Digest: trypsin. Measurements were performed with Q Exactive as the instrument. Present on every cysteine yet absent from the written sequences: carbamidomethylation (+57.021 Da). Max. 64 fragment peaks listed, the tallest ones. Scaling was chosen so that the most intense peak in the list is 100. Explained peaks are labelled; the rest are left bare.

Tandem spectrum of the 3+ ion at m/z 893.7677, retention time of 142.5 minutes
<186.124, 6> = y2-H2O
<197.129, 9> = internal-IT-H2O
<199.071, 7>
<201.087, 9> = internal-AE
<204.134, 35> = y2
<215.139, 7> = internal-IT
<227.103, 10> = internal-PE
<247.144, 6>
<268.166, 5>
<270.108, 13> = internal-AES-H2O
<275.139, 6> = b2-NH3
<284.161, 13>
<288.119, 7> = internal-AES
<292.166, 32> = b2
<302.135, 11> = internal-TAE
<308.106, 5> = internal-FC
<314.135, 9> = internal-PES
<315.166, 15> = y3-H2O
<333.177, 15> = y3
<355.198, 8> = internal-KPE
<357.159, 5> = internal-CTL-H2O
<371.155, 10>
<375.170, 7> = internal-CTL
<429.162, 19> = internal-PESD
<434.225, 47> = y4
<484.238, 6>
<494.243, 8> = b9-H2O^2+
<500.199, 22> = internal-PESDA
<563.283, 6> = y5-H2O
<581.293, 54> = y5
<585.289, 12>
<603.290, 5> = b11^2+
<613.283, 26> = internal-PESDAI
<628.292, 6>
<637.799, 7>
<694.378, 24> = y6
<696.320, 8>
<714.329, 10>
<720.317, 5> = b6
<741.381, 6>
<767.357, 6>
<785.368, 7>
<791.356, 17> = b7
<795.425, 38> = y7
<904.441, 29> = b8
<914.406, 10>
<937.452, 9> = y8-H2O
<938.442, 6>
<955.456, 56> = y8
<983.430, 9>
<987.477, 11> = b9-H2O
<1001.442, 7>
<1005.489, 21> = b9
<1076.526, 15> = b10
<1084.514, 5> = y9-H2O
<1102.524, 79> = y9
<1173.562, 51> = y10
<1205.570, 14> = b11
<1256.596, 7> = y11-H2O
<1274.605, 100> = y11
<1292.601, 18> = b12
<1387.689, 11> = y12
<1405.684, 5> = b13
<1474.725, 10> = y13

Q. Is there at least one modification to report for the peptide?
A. No modifications to list.

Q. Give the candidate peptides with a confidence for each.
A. YKPESDAITAESITAFCTLFTEGK
Certainty: 99%
Could also be: -

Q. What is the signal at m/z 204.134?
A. m/z 204.134, ion y2, the last 2 residues (GK), charge 1+.

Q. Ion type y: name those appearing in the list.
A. y2, y3, y4, y5, y6, y7, y8, y9, y10, y11, y12 and y13.

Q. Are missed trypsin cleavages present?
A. None.

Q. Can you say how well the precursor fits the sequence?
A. Error +1.0 ppm vs. calculated m/z 893.7668.